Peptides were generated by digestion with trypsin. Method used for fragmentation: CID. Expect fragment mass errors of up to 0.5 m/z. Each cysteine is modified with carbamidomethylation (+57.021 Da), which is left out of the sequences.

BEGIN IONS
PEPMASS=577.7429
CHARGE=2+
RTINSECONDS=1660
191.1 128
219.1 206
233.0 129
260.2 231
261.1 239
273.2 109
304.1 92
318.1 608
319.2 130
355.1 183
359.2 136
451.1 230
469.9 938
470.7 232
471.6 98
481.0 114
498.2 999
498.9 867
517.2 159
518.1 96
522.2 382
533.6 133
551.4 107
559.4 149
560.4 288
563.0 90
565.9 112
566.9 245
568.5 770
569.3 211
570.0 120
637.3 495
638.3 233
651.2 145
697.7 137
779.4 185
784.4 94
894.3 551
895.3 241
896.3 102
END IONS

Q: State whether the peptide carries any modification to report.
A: No modification to report.

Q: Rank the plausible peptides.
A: MEDQEAFER 99%

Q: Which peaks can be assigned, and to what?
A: a2+ (233.0) | b2+ (261.1) | y2+ (304.1) | y3+ (451.1) | y4+ (522.2) | parent-H2O++ (568.5) | y5+ (651.2) | y6+ (779.4) | y7+ (894.3) | y7+ iso1 (895.3)